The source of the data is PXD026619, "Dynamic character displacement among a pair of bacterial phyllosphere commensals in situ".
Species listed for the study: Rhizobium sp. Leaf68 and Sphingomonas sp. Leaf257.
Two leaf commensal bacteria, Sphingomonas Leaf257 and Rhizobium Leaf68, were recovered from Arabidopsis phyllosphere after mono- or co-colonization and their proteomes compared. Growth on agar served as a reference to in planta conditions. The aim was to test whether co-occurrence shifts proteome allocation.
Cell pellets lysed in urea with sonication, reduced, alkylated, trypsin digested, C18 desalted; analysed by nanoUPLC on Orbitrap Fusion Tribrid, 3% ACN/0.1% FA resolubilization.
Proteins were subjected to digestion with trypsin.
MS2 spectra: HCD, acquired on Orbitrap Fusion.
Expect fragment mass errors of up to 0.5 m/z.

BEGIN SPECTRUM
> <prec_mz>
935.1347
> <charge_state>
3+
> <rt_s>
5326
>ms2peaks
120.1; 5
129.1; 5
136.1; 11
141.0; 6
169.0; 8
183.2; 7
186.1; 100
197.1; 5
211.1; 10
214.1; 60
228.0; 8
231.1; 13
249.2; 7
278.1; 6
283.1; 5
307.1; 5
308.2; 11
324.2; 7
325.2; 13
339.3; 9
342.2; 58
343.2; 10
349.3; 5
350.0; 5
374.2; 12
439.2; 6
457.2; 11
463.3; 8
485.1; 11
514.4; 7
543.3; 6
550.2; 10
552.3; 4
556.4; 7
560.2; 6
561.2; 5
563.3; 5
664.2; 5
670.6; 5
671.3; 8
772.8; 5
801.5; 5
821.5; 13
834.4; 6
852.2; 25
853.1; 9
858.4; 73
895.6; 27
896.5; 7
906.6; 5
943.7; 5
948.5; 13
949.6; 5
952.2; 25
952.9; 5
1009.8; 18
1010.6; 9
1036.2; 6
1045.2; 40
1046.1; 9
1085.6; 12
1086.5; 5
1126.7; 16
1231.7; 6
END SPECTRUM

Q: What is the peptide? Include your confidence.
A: NVQPLYADLSTGGFAIAHNGNISNAMK 0.99

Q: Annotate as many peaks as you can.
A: 120.1 [Imm-F], 129.1 [y1-H2O+], 136.1 [Imm-Y], 186.1 [a2+], 197.1 [b2-NH3+], 214.1 [b2+], 278.1 [y2+], 324.2 [b3-H2O+], 325.2 [b3-NH3+], 342.2 [b3+], 349.3 [y3+], 439.2 [b4+], 463.3 [y4+], 543.3 [y10++], 550.2 [y5+], 552.3 [b5+], 772.8 [y15++], 801.5 [y16++], 821.5 [y24+++], 834.4 [y8+], 852.2 [y17++], 895.6 [y18++], 948.5 [y9+], 949.6 [y9+ isotope], 952.2 [y19++], 1009.8 [y20++], 1045.2 [y21++], 1085.6 [y10+], 1086.5 [y10+ isotope], 1126.7 [y22++]